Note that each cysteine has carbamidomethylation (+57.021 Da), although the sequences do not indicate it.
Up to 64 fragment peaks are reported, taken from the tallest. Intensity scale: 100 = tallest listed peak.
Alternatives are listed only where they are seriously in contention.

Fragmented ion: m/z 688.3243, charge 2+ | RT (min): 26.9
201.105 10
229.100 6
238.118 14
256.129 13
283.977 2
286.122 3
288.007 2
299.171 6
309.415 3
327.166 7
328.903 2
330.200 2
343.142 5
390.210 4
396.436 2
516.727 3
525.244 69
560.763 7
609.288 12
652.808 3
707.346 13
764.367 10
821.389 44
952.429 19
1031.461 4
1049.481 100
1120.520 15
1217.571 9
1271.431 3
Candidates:
#1 ASPAPMGGPGYTNR (almost certain, 99%)
PTMs: none | Chemical formula: C58H90N18O19S | Monoisotopic mass: 1374.6350 Da | Bonds covered: 9 of 13 | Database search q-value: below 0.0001 | Source protein: PH-response regulator protein palI/RIM9 (CTHT_0012140, G0S129) | Position in protein: 426-439 | Organism: Chaetomium thermophilum | Order taken from the database: P9-Y11, T12-R14
Peak labels: 1049.481: y10 | 525.244: y10^2+ | 821.389: y8 | 952.429: y9 | 1120.520: y11 | 238.118: b3-H2O | 707.346: y6 | 256.129: b3 | 609.288: y12^2+ | 764.367: y7 | 201.105: int. PM-CO | 1217.571: y12 | 560.763: y11^2+ | 327.166: b4 | 229.100: int. PM | 299.171: a4 | 343.142: int. PMGG | 390.210: y3 | 286.122: int. PMG | 652.808: y13^2+ | 516.727: y10-NH3^2+

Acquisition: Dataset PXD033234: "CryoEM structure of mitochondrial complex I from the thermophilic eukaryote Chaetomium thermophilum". Species sampled: Thermochaetoides thermophila. Sample conditions: material: purified mitochondrial complex I. Protease used: trypsin. How were the spectra acquired? On Orbitrap Fusion Lumos, using HCD.